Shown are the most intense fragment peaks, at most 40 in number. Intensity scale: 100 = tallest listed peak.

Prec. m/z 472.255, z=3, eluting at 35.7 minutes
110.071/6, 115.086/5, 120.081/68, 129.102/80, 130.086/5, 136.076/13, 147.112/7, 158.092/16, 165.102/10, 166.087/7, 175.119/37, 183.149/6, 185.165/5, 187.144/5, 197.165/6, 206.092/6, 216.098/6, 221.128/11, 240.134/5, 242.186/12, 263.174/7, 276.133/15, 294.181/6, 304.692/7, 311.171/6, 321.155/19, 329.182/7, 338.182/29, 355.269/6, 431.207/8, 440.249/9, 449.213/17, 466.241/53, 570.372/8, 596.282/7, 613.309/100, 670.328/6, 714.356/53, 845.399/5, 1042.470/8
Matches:
1) IKITNMTFQYR	confident
Modified residues: none | Calculated monoisotopic mass: 1413.7439 Da | Intensity explained: 69% | Backbone bonds with an ion: 8 of 10 | Residues the ladder does not order: I1-K2, T4-N5
Peaks accounted for:
110.071/6 "?", 115.086/5 "?", 120.081/68 "imm. F", 129.102/80 "?", 130.086/5 "?", 136.076/13 "imm. Y", 147.112/7 "?", 158.092/16 "y1-NH3", 165.102/10 "?", 166.087/7 "?", 175.119/37 "y1", 183.149/6 "?", 185.165/5 "?", 187.144/5 "?", 197.165/6 "?", 206.092/6 "?", 216.098/6 "int(TN)", 221.128/11 "?", 240.134/5 "?", 242.186/12 "b2", 263.174/7 "?", 276.133/15 "int(FQ)", 294.181/6 "?", 304.692/7 "?", 311.171/6 "int(ITN-H2O)", 321.155/19 "y2-NH3", 329.182/7 "int(ITN)", 338.182/29 "y2", 355.269/6 "b3", 431.207/8 "?", 440.249/9 "?", 449.213/17 "y3-NH3", 466.241/53 "y3", 570.372/8 "?", 596.282/7 "y4-NH3", 613.309/100 "y4", 670.328/6 "?", 714.356/53 "y5", 845.399/5 "y6", 1042.470/8 "y8-H2O"

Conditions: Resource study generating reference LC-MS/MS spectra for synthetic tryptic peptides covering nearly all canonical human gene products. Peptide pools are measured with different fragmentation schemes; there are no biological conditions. Conditions of this sample: run type: standard. Acquired with HCD fragmentation. Material: synthetic peptides.